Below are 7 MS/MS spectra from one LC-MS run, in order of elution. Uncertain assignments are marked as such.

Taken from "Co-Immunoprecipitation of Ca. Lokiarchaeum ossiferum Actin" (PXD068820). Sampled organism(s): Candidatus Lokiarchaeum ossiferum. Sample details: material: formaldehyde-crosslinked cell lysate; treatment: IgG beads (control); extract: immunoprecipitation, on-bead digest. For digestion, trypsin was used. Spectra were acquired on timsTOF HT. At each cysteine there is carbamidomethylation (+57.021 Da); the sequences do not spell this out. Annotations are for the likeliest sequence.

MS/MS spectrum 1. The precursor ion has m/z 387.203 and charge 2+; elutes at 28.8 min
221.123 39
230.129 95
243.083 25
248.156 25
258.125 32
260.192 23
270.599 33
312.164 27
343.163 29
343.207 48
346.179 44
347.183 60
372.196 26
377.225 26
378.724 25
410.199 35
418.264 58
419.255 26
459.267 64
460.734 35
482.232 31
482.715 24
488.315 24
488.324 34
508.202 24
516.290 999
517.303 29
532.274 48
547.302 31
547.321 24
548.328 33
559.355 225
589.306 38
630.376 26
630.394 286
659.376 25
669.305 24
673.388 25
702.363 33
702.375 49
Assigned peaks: {"a2": 230.129, "b2": 258.125, "y3": 346.179, "y4": 459.267, "y5": 516.290, "y6": 702.363}
Proposed sequence: AWGIGNR
Probability: 55%
Runners-up: something else [45%]

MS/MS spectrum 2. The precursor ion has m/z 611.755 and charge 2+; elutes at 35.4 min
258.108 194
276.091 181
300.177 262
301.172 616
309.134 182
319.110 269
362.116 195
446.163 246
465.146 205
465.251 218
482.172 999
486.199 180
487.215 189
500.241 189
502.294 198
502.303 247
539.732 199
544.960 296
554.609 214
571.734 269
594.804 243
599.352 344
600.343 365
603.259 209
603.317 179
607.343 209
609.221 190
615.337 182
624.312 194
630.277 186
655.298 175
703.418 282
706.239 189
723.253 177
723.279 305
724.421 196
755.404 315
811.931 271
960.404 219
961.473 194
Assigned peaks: no ion series assigned
Proposed sequence: no peptide assigned

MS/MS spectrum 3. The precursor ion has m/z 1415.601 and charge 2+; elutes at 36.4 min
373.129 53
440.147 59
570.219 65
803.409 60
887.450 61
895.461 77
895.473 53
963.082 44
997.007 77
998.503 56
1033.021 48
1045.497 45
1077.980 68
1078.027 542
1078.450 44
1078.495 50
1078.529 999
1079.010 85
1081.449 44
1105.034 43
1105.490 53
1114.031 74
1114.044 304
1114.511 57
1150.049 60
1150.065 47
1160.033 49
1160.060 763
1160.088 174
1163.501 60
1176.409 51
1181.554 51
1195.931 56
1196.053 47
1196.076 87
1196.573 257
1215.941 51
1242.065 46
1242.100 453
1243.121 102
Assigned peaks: no ion series assigned
Proposed sequence: unassigned

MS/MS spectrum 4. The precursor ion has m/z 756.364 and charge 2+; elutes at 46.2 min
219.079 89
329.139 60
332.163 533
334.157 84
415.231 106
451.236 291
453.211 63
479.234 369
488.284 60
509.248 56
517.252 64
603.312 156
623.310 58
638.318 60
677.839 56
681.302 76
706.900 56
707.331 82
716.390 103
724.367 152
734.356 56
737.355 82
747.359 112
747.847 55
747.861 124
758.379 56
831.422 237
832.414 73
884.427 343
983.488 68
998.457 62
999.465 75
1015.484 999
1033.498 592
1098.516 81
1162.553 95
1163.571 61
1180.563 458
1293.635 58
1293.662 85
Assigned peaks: {"y3": 453.211, "y5": 623.310, "y6": 737.355, "precursor-H2O++": 747.359, "precursor-NH3++": 747.847, "precursor-H2O++ isotope": 747.861, "y7": 884.427, "y8": 983.488, "y9": 1098.516, "y11-H2O": 1293.635}
Proposed sequence: AEVNDVFNAVYDR
Probability: 90%
Runners-up: -
Monoisotopic mass: 1510.7052 Da
Explained intensity: 16%
Backbone bonds with an ion: 6 of 12
From protein: Pyruvate kinase (NEF87_004534, A0ABY6HXJ5)
Residues: 299-311
Taxon: Candidatus Lokiarchaeum
Residues whose order the peaks leave open: A1-N4, A9-V10, Y11-R13

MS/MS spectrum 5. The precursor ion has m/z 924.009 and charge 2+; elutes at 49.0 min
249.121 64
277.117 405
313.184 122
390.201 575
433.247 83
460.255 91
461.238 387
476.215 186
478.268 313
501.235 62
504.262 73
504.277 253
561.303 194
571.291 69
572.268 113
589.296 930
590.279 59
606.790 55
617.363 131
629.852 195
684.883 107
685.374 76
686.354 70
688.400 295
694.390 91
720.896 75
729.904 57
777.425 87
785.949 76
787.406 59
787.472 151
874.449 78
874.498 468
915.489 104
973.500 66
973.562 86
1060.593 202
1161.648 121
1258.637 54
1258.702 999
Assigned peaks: no ion series assigned
Proposed sequence: no confident match

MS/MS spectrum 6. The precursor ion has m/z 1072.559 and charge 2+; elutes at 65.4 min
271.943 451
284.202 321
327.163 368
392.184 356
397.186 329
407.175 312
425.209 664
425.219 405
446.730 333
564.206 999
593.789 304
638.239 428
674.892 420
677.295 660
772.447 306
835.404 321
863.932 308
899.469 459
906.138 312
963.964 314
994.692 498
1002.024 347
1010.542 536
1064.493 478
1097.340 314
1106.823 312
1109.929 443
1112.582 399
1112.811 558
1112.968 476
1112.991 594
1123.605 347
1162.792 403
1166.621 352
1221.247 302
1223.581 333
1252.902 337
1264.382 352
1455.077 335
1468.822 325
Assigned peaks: no ion series assigned
Proposed sequence: not identified

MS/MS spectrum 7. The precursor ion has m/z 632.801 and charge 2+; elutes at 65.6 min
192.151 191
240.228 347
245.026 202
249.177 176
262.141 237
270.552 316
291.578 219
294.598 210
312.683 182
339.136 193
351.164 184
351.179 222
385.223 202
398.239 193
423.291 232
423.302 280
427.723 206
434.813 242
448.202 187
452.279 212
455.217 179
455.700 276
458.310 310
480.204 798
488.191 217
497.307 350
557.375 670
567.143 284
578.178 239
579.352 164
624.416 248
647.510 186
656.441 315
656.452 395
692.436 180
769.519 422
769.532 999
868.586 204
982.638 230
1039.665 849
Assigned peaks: no ion series assigned
Proposed sequence: unknown
Seems to contain ions of: LLGNVLVVVLAR, charge 2, m/z 633.42; its peaks: b4 398.239, y4 458.310, b5 497.307, y5 557.375, y6 656.441, y7 769.532, y9 982.638, y10 1039.665